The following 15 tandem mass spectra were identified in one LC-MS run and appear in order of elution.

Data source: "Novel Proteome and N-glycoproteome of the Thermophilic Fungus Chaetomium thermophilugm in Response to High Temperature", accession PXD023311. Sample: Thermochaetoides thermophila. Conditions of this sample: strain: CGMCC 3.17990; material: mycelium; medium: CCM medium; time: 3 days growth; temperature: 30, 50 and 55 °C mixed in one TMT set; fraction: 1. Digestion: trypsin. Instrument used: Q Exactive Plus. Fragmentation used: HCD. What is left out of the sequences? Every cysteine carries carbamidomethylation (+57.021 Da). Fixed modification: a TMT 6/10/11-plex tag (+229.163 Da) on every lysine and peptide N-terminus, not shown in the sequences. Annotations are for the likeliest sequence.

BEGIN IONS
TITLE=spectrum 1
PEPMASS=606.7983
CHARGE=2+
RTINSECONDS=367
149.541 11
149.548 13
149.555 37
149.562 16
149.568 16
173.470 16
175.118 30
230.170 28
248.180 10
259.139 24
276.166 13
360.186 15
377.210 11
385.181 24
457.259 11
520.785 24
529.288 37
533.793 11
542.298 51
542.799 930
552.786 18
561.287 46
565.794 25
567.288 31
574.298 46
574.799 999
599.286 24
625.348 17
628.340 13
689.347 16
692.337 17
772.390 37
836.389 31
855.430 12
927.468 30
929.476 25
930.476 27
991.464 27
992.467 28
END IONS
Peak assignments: 175.118 [y1 +R] | 276.166 [y2 +T] | 692.337 [y6] | 689.347 [b5] | 836.389 [b6 +M[Oxidation]] | 259.139 [y2-NH3] | 360.186 [y3-NH3] | 628.340 [y6-CH4SO] | 772.390 [y8-CH4SO] | 457.259 [b3-CH4SO] | 625.348 [b5-CH4SO] | 574.799 [precursor-CH4SO++] | 230.170 [intact tag]
Call: M[Oxidation]GSPAM[Oxidation]TTR
Assignment confidence: 90%
Runners-up: -
Intensity explained: 45%
From protein: Serine hydroxymethyltransferase (CTHT_0047070, G0S9T2)
Residues: 441-449

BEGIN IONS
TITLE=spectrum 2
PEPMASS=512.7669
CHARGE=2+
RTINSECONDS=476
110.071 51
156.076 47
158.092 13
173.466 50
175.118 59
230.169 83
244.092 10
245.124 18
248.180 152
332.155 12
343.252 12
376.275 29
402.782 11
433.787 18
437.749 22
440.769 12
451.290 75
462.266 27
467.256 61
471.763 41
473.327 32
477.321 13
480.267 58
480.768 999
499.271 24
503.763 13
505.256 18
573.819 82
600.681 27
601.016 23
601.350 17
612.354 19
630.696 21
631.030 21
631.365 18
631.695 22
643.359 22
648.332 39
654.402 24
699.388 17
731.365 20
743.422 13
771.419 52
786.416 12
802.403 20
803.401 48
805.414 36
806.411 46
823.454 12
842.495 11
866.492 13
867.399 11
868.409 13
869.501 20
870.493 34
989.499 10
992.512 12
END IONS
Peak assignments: 175.118 [y1 +R] | 462.266 [y4 +LSS] | 648.332 [y6 +GE] | 158.092 [y1-NH3] | 245.124 [y2-NH3] | 332.155 [y3-NH3] | 499.271 [b3-CH4SO] | 612.354 [b4-CH4SO] | 699.388 [b5-CH4SO] | 786.416 [b6-CH4SO] | 480.768 [precursor-CH4SO++] | 503.763 [precursor-H2O++] | 230.169 [intact tag]
Call: M[Oxidation]GELSSR
Assignment confidence: 90%
Runners-up: -
Intensity explained: 49%
From protein: Protein transport protein SEC22 (CTHT_0028250, G0S7I4)
Residues: 190-196

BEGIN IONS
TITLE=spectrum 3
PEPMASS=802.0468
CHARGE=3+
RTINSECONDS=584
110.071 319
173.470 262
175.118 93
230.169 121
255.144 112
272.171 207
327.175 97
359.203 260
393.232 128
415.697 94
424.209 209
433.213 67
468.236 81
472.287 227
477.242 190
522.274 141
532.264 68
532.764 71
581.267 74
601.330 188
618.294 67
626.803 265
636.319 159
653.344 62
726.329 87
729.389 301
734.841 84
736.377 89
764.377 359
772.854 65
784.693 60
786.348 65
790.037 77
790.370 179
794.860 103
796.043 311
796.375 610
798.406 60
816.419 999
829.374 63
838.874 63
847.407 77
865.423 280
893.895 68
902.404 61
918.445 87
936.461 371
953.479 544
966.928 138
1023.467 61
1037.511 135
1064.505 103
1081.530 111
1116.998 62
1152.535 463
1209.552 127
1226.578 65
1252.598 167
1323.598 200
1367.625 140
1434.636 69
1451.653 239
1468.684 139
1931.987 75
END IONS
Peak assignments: 175.118 [y1 +R] | 272.171 [y2 +P] | 359.203 [y3 +S] | 472.287 [y4 +L] | 601.330 [y5 +E] | 729.389 [y6 +Q] | 816.419 [y7 +S] | 953.479 [y8 +H] | 477.242 [y8++] | 1081.530 [y9 +Q] | 1252.598 [y11 +GN] | 626.803 [y11++] | 1367.625 [y12 +D] | 1468.684 [y13 +T] | 734.841 [y13++] | 393.232 [b1 +Y] | 522.274 [b2 +E] | 636.319 [b3 +N] | 764.377 [b4 +Q] | 865.423 [b5 +T] | 936.461 [b6 +A] | 1037.511 [b7 +T] | 1152.535 [b8 +D] | 1209.552 [b9 +G] | 1323.598 [b10 +N] | 1451.653 [b11 +Q] | 794.860 [b12++ +H] | 902.404 [b14++ +SQ] | 966.928 [b15++ +E] | 1023.467 [b16++ +L] | 255.144 [y2-NH3] | 798.406 [y7-H2O] | 468.236 [y8-H2O++] | 1064.505 [y9-NH3] | 532.264 [y9-H2O++] | 532.764 [y9-NH3++] | 618.294 [y11-NH3++] | 726.329 [y13-NH3++] | 847.407 [b5-H2O] | 918.445 [b6-H2O] | 1434.636 [b11-NH3] | 786.348 [b12-NH3++] | 829.374 [b13-H2O++] | 893.895 [b14-NH3++] | 736.377 [a4] | 796.043 [precursor-H2O+++] | 796.375 [precursor-NH3+++] | 110.071 [Imm-H] | 230.169 [intact tag]
Call: YENQTATDGNQHSQELSPR
Assignment confidence: 99%
Runners-up: -
Intensity explained: 86%
From protein: Filamentation protein (CTHT_0025140, G0S5Q9)
Residues: 468-486

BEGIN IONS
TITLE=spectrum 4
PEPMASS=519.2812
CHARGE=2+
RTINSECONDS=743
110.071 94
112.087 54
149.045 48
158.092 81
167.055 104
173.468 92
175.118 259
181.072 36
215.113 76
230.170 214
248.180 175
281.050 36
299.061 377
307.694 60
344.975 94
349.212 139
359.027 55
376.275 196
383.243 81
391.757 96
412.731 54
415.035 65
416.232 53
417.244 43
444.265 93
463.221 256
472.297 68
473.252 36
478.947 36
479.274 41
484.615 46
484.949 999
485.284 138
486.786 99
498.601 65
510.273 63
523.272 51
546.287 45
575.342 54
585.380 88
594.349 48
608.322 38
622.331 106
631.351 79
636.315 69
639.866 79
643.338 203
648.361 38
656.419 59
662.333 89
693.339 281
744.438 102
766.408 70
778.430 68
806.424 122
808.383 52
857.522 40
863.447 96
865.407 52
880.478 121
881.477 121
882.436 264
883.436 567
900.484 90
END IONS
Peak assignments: 175.118 [y1 +R] | 622.331 [y6] | 416.232 [b2 +GE] | 473.252 [b3 +G] | 636.315 [b4 +Y] | 693.339 [b5 +G] | 806.424 [b6 +L] | 863.447 [b7 +G] | 158.092 [y1-NH3] | 215.113 [y2-NH3] | 608.322 [a4] | 778.430 [a6] | 510.273 [precursor-H2O++] | 112.087 [Imm-R-NH3] | 230.170 [intact tag]
Call: GEGYGLGR
Assignment confidence: 99%
Runners-up: -
Intensity explained: 21%
From protein: Indoleamine 2,3-dioxygenase-like protein (CTHT_0051700, G0SDG5)
Residues: 124-131

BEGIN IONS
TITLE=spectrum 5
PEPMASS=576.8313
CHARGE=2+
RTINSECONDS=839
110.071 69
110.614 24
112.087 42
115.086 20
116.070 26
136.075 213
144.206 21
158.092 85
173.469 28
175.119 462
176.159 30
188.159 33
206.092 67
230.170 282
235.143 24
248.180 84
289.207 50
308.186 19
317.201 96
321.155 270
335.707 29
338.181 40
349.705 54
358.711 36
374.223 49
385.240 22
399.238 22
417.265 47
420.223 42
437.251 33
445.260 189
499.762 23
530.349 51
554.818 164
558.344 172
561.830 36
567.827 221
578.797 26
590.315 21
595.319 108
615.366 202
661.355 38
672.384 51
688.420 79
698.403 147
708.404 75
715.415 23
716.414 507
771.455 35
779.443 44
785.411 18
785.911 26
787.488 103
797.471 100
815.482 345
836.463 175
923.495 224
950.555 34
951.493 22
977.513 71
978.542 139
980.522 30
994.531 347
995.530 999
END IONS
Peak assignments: 175.119 [y1 +R] | 338.181 [y2 +Y] | 437.251 [y3 +V] | 595.319 [y5 +GT] | 708.404 [y6 +I] | 779.443 [y7 +A] | 836.463 [y8 +G] | 317.201 [b1 +S] | 374.223 [b2 +G] | 445.260 [b3 +A] | 558.344 [b4 +I] | 615.366 [b5 +G] | 716.414 [b6 +T] | 815.482 [b7 +V] | 978.542 [b8 +Y] | 158.092 [y1-NH3] | 321.155 [y2-NH3] | 420.223 [y3-NH3] | 698.403 [b6-H2O] | 797.471 [b7-H2O] | 289.207 [a1] | 417.265 [a3] | 530.349 [a4] | 688.420 [a6] | 787.488 [a7] | 950.555 [a8] | 567.827 [precursor-H2O++] | 112.087 [Imm-R-NH3] | 136.075 [Imm-Y] | 230.170 [intact tag]
Call: SGAIGTVYR
Assignment confidence: 99%
Runners-up: -
Intensity explained: 61%
From protein: D-xylose 1-dehydrogenase (NADP(+), D-xylono-1,5-lactone-forming) (CTHT_0008410, G0S017)
Residues: 155-163

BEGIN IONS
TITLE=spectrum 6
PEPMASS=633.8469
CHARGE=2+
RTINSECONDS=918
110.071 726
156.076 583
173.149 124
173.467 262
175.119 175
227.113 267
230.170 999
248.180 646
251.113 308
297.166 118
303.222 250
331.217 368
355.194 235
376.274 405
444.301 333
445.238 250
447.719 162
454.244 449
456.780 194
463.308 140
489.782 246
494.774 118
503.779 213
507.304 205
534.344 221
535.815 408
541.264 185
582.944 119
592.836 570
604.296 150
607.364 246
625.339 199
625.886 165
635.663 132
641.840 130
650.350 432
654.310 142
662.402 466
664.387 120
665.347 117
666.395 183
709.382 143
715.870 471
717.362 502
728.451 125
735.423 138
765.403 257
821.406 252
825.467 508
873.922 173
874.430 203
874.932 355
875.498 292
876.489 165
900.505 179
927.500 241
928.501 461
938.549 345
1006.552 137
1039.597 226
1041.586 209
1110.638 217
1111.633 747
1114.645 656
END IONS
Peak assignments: 156.076 [y1 +H] | 227.113 [y2 +A] | 717.362 [b5] | 927.500 [b7 +PL] | 1111.633 [b9 +IA] | 625.339 [precursor-NH3++] | 110.071 [Imm-H] | 230.170 [intact tag]
Call: AGETEPLIAH
Assignment confidence: 90%
Runners-up: -
Intensity explained: 23%
From protein: Reticulon-like protein (CTHT_0038600, G0S8M4)
Residues: 349-358

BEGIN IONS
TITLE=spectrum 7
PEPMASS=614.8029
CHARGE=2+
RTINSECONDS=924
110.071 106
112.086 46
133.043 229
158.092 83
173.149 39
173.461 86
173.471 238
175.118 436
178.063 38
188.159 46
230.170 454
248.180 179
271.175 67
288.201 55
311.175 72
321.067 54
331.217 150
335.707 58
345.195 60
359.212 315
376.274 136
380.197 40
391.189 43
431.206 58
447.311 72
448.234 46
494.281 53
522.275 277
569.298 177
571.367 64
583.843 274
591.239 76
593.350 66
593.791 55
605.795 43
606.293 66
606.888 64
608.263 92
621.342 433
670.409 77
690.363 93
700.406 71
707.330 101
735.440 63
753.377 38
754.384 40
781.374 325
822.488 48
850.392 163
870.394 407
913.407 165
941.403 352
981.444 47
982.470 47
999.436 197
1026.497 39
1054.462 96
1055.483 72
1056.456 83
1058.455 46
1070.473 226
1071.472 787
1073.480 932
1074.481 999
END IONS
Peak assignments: 175.118 [y1 +R] | 288.201 [y2 +I] | 448.234 [y3 +C] | 608.263 [y4 +C] | 707.330 [y5 +V] | 870.394 [y6 +Y] | 359.212 [b1 +E] | 522.275 [b2 +Y] | 621.342 [b3 +V] | 781.374 [b4 +C] | 941.403 [b5 +C] | 158.092 [y1-NH3] | 271.175 [y2-NH3] | 431.206 [y3-NH3] | 591.239 [y4-NH3] | 331.217 [a1] | 494.281 [a2] | 593.350 [a3] | 753.377 [a4] | 913.407 [a5] | 605.795 [precursor-H2O++] | 606.293 [precursor-NH3++] | 112.086 [Imm-R-NH3] | 133.043 [Imm-C(cam)] | 230.170 [intact tag]
Call: EYVCCIR
Assignment confidence: 99%
Runners-up: -
Intensity explained: 42%
From protein: H/ACA ribonucleoprotein complex subunit CBF5 (CBF5, G0SGK0)
Residues: 133-139

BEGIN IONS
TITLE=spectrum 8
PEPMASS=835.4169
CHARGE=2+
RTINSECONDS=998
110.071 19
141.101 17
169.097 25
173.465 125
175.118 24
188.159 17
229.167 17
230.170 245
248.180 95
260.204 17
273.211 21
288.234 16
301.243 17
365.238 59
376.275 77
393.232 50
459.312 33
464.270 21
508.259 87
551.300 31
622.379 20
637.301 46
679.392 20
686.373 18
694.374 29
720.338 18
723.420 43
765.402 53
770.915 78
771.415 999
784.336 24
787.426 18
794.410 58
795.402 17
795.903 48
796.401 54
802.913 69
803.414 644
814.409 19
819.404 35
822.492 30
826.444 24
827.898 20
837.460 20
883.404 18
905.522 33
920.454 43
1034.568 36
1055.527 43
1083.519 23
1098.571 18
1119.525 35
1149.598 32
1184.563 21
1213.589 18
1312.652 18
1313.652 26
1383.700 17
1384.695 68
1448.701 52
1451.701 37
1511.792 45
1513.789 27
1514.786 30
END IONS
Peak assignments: 376.275 [y1 +K] | 686.373 [y3 +YM[Oxidation]] | 787.426 [y4 +T] | 393.232 [b1 +Y] | 508.259 [b2 +D] | 637.301 [b3 +E] | 784.336 [b4 +M[Oxidation]] | 883.404 [b5 +V] | 459.312 [y2-CH4SO] | 622.379 [y3-CH4SO] | 723.420 [y4-CH4SO] | 822.492 [y5-CH4SO] | 1098.571 [y7-CH4SO] | 1213.589 [y8-CH4SO] | 720.338 [b4-CH4SO] | 819.404 [b5-CH4SO] | 920.454 [b6-CH4SO] | 1083.519 [b7-CH4SO] | 365.238 [a1] | 803.414 [precursor-CH4SO++] | 230.170 [intact tag]
Call: YDEM[Oxidation]VTYM[Oxidation]K
Assignment confidence: 90%
Runners-up: -
Intensity explained: 39%
From protein: 14-3-3 domain-containing protein (CTHT_0054160, G0SBN0)
Residues: 21-29

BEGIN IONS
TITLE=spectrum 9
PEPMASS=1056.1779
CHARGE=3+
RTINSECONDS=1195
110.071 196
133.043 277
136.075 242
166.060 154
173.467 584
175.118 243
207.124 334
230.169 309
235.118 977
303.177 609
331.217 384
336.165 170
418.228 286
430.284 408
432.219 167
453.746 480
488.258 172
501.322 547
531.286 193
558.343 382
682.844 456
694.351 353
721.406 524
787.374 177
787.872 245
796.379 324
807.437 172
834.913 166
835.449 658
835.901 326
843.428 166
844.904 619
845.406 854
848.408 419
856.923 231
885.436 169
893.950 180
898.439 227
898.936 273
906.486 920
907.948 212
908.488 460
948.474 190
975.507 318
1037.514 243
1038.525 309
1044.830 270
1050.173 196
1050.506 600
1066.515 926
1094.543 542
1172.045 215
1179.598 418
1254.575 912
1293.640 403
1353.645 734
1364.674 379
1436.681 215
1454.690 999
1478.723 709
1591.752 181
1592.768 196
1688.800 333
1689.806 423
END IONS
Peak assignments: 175.118 [y1 +R] | 303.177 [y2 +Q] | 432.219 [y3 +E] | 531.286 [y4 +V] | 694.351 [y5 +Y] | 807.437 [y6 +I] | 908.488 [y7 +T] | 1037.514 [y8 +E] | 1094.543 [y9 +G] | 1254.575 [y10 +C] | 1353.645 [y11 +V] | 1454.690 [y12 +T] | 1591.752 [y13 +H] | 796.379 [y13++] | 1688.800 [y14 +P] | 844.904 [y14++] | 331.217 [b1 +T] | 430.284 [b2 +V] | 501.322 [b3 +A] | 558.343 [b4 +G] | 721.406 [b5 +Y] | 835.449 [b6 +N] | 906.486 [b7 +A] | 1066.515 [b8 +C] | 1179.598 [b9 +I] | 1293.640 [b10 +N] | 1364.674 [b11 +A] | 1478.723 [b12 +N] | 856.923 [b14++ +PH] | 1436.681 [y12-H2O] | 787.374 [y13-H2O++] | 787.872 [y13-NH3++] | 835.901 [y14-H2O++] | 848.408 [b14-NH3++] | 898.439 [b15-H2O++] | 898.936 [b15-NH3++] | 1172.045 [b20-NH3++] | 1038.525 [a8] | 1050.173 [precursor-H2O+++] | 1050.506 [precursor-NH3+++] | 207.124 [internal-PH-CO] | 235.118 [internal-PH] | 336.165 [internal-PHT] | 110.071 [Imm-H] | 133.043 [Imm-C(cam)] | 136.075 [Imm-Y] | 230.169 [intact tag] | 845.406 [y14++ 13C] | 1592.768 [y13 13C] | 1689.806 [y14 13C]
Call: TVAGYNACINANPHTVCGETIYVEQR
Assignment confidence: 99%
Runners-up: -
Intensity explained: 85%
From protein: Uncharacterized protein (CTHT_0025970, G0S697)
Residues: 444-469

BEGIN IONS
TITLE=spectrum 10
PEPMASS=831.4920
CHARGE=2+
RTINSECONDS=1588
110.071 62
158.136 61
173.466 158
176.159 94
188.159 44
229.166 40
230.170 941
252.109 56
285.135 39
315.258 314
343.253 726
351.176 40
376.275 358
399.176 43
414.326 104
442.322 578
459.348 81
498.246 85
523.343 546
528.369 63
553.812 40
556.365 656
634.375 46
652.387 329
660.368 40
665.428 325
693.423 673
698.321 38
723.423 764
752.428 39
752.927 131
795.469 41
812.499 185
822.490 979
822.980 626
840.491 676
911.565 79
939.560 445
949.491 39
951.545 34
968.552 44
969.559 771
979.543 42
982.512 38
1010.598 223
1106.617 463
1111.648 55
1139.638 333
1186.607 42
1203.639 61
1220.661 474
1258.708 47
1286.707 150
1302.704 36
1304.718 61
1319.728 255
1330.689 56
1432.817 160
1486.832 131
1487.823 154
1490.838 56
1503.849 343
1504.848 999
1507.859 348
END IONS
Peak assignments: 376.275 [y1 +K] | 523.343 [y2 +F] | 652.387 [y3 +E] | 723.423 [y4 +A] | 822.490 [y5 +V] | 969.559 [y6 +F] | 1106.617 [y7 +H] | 553.812 [y7++] | 1220.661 [y8 +N] | 1319.728 [y9 +V] | 660.368 [y9++] | 343.253 [b1 +L] | 442.322 [b2 +V] | 556.365 [b3 +N] | 693.423 [b4 +H] | 840.491 [b5 +F] | 939.560 [b6 +V] | 1010.598 [b7 +A] | 1139.638 [b8 +E] | 1286.707 [b9 +F] | 634.375 [y3-H2O] | 951.545 [y6-H2O] | 1203.639 [y8-NH3] | 1302.704 [y9-NH3] | 315.258 [a1] | 414.326 [a2] | 528.369 [a3] | 665.428 [a4] | 812.499 [a5] | 911.565 [a6] | 1111.648 [a8] | 1258.708 [a9] | 822.980 [precursor-NH3++] | 252.109 [internal-NH] | 285.135 [internal-HF] | 351.176 [internal-VNH] | 399.176 [internal-NHF] | 498.246 [internal-VNHF] | 110.071 [Imm-H] | 230.170 [intact tag]
Call: LVNHFVAEFK
Assignment confidence: 99%
Runners-up: -
Intensity explained: 80%
From protein: Heat shock protein 70-like protein (CTHT_0007430, G0RYP6)
Residues: 235-244

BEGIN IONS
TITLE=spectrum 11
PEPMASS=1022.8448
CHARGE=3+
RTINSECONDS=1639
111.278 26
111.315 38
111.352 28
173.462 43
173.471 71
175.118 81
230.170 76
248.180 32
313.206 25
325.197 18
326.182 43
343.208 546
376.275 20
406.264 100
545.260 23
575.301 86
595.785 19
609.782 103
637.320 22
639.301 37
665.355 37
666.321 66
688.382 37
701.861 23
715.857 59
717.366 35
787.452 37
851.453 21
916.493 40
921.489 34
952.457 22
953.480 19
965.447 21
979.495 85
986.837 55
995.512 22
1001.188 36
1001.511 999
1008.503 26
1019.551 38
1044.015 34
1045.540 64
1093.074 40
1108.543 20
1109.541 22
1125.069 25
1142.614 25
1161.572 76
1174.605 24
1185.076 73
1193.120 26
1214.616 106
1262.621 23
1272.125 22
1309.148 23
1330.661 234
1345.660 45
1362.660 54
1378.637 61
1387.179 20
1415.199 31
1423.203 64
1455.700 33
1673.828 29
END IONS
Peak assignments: 175.118 [y1 +R] | 343.208 [y3 +PA] | 965.447 [y8] | 1161.572 [y10 +PV] | 1262.621 [y11 +T] | 1673.828 [y15] | 979.495 [y17++ +QR] | 1044.015 [y18++ +E] | 1108.543 [y19++ +E] | 1214.616 [y21++ +LV] | 1272.125 [y22++ +D] | 1345.660 [y23++ +F] | 639.301 [b3 +M[Oxidation]FD] | 851.453 [b5 +LV] | 1109.541 [b7 +EE] | 953.480 [b14++] | 1125.069 [b17++ +PVF] | 1174.605 [b18++ +V] | 1362.660 [b21++ +TCD] | 325.197 [y3-H2O] | 326.182 [y3-NH3] | 575.301 [b3-CH4SO] | 688.382 [b4-CH4SO] | 787.452 [b5-CH4SO] | 916.493 [b6-CH4SO] | 1045.540 [b7-CH4SO] | 1001.511 [precursor-CH4SO+++] | 230.170 [intact tag]
Call: M[Oxidation]FDLVEEQRPNSLTPVFVTCDPAR
Assignment confidence: 99%
Runners-up: -
Intensity explained: 62%
From protein: Cytochrome c oxidase-like protein (CTHT_0014210, G0S1N2)
Residues: 165-188

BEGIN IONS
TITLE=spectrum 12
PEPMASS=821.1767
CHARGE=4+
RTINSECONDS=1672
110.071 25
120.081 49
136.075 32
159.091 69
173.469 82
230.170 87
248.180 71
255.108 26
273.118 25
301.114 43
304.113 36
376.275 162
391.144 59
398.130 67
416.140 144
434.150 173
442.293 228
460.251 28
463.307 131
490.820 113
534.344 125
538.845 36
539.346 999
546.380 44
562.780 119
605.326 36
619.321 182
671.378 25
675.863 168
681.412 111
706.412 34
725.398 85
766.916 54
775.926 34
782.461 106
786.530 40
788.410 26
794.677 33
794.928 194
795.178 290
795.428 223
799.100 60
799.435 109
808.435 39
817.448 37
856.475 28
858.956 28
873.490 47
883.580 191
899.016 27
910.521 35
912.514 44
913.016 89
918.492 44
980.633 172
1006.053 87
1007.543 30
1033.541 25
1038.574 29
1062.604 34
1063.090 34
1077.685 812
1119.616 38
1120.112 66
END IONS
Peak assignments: 376.275 [y1 +K] | 463.307 [y2 +S] | 534.344 [y3 +A] | 681.412 [y4 +F] | 782.461 [y5 +T] | 910.521 [y6 +Q] | 1038.574 [y7 +Q] | 562.780 [b8++] | 619.321 [b9++ +I] | 675.863 [b10++ +I] | 725.398 [b11++ +V] | 775.926 [b12++ +T] | 766.916 [b12-H2O++] | 110.071 [Imm-H] | 120.081 [Imm-F] | 230.170 [intact tag]
Call: TQNVHGEEIIVTTTSQFEQQTFASK
Assignment confidence: 99%
Runners-up: -
Intensity explained: 22%
From protein: Putative pre-mRNA splicing factor (CTHT_0071250, G0SFL3)
Residues: 2019-2043

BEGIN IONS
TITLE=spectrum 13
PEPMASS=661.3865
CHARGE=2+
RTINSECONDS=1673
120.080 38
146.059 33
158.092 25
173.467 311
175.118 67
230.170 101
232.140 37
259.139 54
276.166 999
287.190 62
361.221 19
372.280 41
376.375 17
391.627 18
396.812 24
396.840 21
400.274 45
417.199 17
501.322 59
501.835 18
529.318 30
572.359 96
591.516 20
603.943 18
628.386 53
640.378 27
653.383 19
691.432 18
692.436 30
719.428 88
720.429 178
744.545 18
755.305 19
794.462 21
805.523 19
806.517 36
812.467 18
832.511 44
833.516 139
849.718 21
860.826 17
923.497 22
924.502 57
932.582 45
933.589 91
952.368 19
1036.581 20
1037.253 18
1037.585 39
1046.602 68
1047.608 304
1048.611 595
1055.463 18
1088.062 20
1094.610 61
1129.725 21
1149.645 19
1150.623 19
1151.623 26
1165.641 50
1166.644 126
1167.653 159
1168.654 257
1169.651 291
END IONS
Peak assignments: 175.118 [y1 +R] | 276.166 [y2 +T] | 287.190 [b1 +G] | 400.274 [b2 +I] | 501.322 [b3 +T] | 572.359 [b4 +A] | 719.428 [b5 +F] | 832.511 [b6 +I] | 1046.602 [b8 +VD] | 158.092 [y1-NH3] | 259.139 [y2-NH3] | 372.280 [a2] | 691.432 [a5] | 120.080 [Imm-F] | 230.170 [intact tag]
Call: GITAFIVDTR
Assignment confidence: 99%
Runners-up: -
Intensity explained: 34%
From protein: Isovaleryl-CoA dehydrogenase-like protein (CTHT_0013310, G0S1E5)
Residues: 229-238

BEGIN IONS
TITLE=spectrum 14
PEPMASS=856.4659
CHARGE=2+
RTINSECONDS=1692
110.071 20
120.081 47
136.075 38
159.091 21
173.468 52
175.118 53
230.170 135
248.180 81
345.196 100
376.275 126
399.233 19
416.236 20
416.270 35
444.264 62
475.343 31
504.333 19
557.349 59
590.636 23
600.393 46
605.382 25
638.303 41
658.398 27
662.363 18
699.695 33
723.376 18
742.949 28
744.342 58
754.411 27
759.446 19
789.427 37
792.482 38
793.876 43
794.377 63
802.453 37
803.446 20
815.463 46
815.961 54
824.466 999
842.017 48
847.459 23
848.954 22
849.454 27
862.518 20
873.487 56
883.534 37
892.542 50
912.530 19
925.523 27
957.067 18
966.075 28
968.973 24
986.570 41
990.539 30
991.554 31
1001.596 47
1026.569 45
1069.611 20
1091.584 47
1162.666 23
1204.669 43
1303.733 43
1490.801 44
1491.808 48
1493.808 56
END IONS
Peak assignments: 175.118 [y1 +R] | 345.196 [b1 +D] | 444.264 [b2 +V] | 557.349 [b3 +L] | 658.398 [b4 +T] | 759.446 [b5 +T] | 873.487 [b6 +N] | 986.570 [b7 +L] | 662.363 [y6-CH4SO] | 990.539 [y9-CH4SO] | 1091.584 [y10-CH4SO] | 1204.669 [y11-CH4SO] | 1303.733 [y12-CH4SO] | 1069.611 [b8-CH4SO] | 416.270 [a2] | 824.466 [precursor-CH4SO++] | 847.459 [precursor-H2O++] | 120.081 [Imm-F] | 230.170 [intact tag]
Call: DVLTTNLM[Oxidation]FSGLR
Assignment confidence: 90%
Runners-up: -
Intensity explained: 52%
From protein: Translocase of outer membrane 40 kDa subunit (CTHT_0028620, G0S7S2)
Residues: 53-65

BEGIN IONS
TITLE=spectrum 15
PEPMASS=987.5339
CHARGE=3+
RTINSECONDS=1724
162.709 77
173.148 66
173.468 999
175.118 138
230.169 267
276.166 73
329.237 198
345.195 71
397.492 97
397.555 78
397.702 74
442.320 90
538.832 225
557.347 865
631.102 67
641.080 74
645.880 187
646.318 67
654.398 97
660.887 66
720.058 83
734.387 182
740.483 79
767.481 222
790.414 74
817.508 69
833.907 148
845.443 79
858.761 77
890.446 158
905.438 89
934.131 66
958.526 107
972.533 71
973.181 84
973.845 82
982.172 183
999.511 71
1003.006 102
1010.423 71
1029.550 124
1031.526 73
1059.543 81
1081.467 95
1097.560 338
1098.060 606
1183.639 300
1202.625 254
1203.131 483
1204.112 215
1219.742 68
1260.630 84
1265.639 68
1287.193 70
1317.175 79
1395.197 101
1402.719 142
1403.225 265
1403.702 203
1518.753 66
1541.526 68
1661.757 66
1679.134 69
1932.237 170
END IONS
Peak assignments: 175.118 [y1 +R] | 276.166 [y2 +T] | 538.832 [y7++] | 645.880 [y9++ +VD] | 1097.560 [y18++] | 1202.625 [y20++ +PI] | 329.237 [b1 +V] | 442.320 [b2 +L] | 557.347 [b3 +D] | 654.398 [b4 +P] | 767.481 [b5 +I] | 845.443 [y13-NH3++] | 230.169 [intact tag] | 1098.060 [y18++ 13C] | 1203.131 [y20++ 13C]
Call: VLDPIPTTGMTAEDVDKLTQTTR
Assignment confidence: 90%
Runners-up: -
Intensity explained: 41%
From protein: 1-acyl-sn-glycerol-3-phosphate acyltransferase (CTHT_0070190, G0SHJ0)
Residues: 240-262
Another precursor seems to contribute: DSSGTIDREEFLSLPQISSNPLATR (3+, m/z 988.18): 790.414 [b6] | 905.438 [b7] | 958.526 [y9] | 1183.639 [y11]